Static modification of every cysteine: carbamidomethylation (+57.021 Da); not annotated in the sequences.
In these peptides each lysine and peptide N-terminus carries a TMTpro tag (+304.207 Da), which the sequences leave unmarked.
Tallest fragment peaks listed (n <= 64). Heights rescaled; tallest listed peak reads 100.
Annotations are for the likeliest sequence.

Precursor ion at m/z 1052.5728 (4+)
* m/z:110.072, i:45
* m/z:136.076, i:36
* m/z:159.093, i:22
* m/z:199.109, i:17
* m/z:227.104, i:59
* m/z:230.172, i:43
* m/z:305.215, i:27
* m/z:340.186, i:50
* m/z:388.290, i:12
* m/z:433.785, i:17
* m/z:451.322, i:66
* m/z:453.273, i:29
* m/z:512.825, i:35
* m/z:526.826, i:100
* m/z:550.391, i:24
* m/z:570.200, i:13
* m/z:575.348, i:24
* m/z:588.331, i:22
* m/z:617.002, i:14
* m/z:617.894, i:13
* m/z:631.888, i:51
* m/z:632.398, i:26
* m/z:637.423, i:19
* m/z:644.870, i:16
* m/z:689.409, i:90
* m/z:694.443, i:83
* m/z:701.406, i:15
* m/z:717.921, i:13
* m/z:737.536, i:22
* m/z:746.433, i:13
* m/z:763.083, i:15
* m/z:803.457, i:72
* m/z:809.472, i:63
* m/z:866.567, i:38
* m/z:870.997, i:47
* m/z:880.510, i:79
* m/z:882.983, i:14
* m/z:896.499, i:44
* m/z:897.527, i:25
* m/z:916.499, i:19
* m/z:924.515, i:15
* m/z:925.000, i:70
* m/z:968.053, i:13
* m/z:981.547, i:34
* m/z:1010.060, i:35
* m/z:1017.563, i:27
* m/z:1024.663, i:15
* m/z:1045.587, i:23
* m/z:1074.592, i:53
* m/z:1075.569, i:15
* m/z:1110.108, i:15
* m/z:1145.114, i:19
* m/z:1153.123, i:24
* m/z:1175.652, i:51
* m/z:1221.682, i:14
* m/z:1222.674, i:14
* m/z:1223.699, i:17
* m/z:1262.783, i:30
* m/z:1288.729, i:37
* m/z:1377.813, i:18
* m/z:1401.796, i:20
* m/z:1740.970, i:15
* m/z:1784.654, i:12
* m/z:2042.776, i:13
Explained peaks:
451.32 y1
550.39 y2
637.42 y3
694.44 y4
809.47 y5
880.51 y6
1017.56 y7
1074.59 y8
1175.65 y9
588.33 y9^2
1288.73 y10
644.87 y10^2
1401.80 y11
701.41 y11^2
1740.97 y14
871.00 y14^2
866.57 b2
433.79 b2^2
526.83 b3^2
575.35 b4^2
1262.78 b5
631.89 b5^2
924.52 b11^2
1024.66 a3
199.11 PE-28 internal
227.10 PE internal
340.19 PEI internal
453.27 PEII internal
110.07 imm. H
136.08 imm. Y
159.09 imm. W
305.22 intact tag
Rank 1: KEWPINGGNWGLGAQSYPEIIITGHADGSVK [0.90]
Monoisotopic mass: 4206.2684 Da; Matched intensity: 60%; Organism: Mus musculus; Observed mass: 4206.262 Da

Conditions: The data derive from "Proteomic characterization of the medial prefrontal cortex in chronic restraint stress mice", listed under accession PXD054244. Sample from Mus musculus. Recorded for this sample: material: medial prefrontal cortex. The digesting enzyme was trypsin. Instrument of acquisition: Orbitrap Fusion Lumos.